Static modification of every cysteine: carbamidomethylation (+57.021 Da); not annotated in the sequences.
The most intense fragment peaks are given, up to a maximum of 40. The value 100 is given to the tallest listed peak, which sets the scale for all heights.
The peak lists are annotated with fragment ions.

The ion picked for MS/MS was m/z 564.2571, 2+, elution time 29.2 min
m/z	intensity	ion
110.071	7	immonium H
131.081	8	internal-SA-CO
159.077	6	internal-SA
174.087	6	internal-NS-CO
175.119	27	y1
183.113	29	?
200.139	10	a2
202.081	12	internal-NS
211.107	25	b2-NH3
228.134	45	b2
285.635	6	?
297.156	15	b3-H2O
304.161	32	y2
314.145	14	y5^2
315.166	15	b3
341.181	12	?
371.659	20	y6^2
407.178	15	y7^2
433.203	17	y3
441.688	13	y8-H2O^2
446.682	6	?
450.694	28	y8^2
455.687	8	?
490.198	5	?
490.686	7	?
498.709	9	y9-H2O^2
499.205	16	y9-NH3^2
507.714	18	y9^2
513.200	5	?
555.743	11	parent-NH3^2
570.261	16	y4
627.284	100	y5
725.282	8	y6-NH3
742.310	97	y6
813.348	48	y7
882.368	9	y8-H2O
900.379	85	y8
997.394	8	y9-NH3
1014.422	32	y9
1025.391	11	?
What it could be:
1. LNSAN(+0.98)GHEER, probability 99%
Modifications: deamidation on N5
Formula: C44H70N16O19
Monoisotopic mass: 1126.5003 Da
Matched intensity: 90%
Bond coverage: 9 of 9
Protein match: RNA-binding protein 39 (Rbm39, Q8VH51)
Residues the ladder does not order: none

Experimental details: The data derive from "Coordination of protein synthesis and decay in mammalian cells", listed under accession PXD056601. The specimen is from Mus musculus. Enzyme: trypsin. MS2 spectra: HCD, acquired on Orbitrap Exploris 480.